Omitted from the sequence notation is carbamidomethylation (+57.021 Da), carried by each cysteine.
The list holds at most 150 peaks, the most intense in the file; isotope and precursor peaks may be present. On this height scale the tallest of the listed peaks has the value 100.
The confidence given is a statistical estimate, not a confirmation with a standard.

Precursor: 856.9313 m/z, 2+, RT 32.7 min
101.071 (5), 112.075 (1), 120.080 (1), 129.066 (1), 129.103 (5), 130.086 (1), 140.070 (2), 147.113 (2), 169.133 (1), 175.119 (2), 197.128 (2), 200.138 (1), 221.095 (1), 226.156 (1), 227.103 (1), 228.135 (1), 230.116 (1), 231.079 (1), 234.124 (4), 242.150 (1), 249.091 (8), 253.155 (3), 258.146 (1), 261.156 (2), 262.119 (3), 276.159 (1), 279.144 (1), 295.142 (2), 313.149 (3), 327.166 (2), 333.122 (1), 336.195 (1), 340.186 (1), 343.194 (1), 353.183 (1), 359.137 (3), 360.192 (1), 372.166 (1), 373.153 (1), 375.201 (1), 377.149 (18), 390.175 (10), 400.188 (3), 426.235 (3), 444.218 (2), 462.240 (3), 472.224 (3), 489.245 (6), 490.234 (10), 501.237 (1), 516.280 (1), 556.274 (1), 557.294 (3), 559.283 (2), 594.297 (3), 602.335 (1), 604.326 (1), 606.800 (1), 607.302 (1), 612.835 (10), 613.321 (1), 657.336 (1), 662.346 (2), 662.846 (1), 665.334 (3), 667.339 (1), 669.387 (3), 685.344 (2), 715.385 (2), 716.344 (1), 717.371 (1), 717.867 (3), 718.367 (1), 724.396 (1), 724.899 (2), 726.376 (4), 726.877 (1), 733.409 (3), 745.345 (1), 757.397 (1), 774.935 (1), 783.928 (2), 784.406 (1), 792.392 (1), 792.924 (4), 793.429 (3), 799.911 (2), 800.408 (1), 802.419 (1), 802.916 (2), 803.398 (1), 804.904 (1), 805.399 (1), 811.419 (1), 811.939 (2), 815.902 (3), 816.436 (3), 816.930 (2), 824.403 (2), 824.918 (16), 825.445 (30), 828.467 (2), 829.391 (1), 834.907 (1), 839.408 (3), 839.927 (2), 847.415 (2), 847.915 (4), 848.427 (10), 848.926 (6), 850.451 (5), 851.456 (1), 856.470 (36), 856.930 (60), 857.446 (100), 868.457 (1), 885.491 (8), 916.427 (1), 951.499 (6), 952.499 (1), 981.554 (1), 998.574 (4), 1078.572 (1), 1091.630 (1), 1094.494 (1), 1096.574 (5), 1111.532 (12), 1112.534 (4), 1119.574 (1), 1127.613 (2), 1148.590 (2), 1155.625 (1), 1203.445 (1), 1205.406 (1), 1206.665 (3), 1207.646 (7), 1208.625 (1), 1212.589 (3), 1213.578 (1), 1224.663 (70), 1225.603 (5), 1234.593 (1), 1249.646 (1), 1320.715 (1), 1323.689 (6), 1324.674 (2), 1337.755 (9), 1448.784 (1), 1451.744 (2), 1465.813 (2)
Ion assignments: {"175.119": "y1 +R", "594.297": "y5", "665.334": "y6 +A", "850.451": "y8 +GK", "951.499": "y9 +T", "1111.532": "y10 +C", "556.274": "y10^2+", "1323.689": "y12 +VL", "662.346": "y12^2+", "1451.744": "y13 +Q", "726.376": "y13^2+", "799.911": "y14^2+ +F", "262.119": "b2 +NF", "390.175": "b3 +Q", "489.245": "b4 +V", "602.335": "b5 +L", "1119.574": "b10", "1094.494": "y10-17", "717.371": "y13-18^2+", "717.867": "y13-17^2+", "372.166": "b3-18", "373.153": "b3-17", "472.224": "b4-17", "745.345": "b6-17", "234.124": "a2", "847.915": "precursor-18^2+", "848.427": "precursor-17^2+", "856.930": "precursor^2+", "375.201": "internal FQV", "101.071": "immonium Q", "120.080": "immonium F", "662.846": "y12^2+ iso1", "718.367": "y13-17^2+ iso1", "726.877": "y13^2+ iso1", "800.408": "y14^2+ iso1", "848.926": "precursor-17^2+ iso1", "851.456": "y8 iso1", "952.499": "y9 iso1", "1112.534": "y10 iso1"}
What it could be:
1) NFQVLCTGKAGFSQR, probability 99%
Molecular formula: C74H117N23O22S | Monoisotopic mass: 1711.8464 Da | Precursor error: +0.9 ppm | Matched intensity: 27% | Bonds covered: 10 of 14 | Measured neutral mass: 1711.848 Da | Residues the ladder does not order: G8-K9, G11-Q14

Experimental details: Fragmentation technique: HCD. Origin: chemical peptide synthesis.